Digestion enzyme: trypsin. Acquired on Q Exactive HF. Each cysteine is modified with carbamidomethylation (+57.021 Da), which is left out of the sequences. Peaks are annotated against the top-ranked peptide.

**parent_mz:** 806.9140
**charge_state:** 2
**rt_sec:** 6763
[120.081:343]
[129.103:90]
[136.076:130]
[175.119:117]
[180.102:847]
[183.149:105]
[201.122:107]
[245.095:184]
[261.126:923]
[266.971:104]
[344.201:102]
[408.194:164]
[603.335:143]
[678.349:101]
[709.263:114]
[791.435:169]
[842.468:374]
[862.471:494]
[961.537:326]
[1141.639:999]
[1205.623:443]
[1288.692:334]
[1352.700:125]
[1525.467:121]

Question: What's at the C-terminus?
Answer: The residue is arginine (R).

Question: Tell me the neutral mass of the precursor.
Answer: 1611.813 Da. Working: subtract the proton mass 1.00728 from the m/z, then multiply by 2.

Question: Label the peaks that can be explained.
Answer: 175.119 [y_1] | 678.349 [y_5] | 791.435 [y_6] | 862.471 [y_7] | 961.537 [y_8] | 1205.623 [y_10] | 1352.700 [y_11] | 261.126 [b_2] | 408.194 [b_3] | 1288.692 [y_11-CH4SO] | 245.095 [PM[+15.9949] internal] | 120.081 [Imm-F]

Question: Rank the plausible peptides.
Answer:
1. IM[+15.9949]FPM[+15.9949]VALLNEFR (confidence 99%)

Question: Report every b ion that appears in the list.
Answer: b2 and b3.

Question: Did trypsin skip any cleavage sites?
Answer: There are none.